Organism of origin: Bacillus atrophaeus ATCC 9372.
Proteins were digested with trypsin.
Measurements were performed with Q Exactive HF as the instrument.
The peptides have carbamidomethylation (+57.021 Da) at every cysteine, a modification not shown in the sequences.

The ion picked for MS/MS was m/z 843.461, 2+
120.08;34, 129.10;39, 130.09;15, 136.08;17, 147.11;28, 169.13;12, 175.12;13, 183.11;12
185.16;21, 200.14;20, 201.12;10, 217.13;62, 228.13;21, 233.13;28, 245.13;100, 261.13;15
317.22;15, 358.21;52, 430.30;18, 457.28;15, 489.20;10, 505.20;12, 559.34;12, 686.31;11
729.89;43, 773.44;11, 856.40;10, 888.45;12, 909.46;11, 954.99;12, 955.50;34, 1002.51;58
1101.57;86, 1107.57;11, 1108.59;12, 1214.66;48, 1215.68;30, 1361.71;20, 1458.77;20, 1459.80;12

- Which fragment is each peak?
  147.11: y1 +K
317.22: y3 +AV
430.30: y4 +L
559.34: y5 +E
773.44: y7 +DV
888.45: y8 +D
1002.51: y9 +N
1101.57: y10 +V
1214.66: y11 +I
1361.71: y12 +F
1458.77: y13 +P
729.89: y13^2+
228.13: b3 +AGV
129.10: y1-H2O
130.09: y1-NH3
200.14: a3
217.13: internal PF-CO
245.13: internal PF
358.21: internal PFI
457.28: internal VPFI
120.08: imm F

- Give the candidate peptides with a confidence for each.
  AGVPFIVNDDVELAVK
ID confidence: secure

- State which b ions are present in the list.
  b3.

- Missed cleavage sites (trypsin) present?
  It has none.

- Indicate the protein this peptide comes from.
  Thiamine-phosphate synthase (thiE, A0ABM5M288), residues 72 to 87.

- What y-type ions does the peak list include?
  y1, y3, y4, y5, y7, y8, y9, y10, y11, y12 and y13.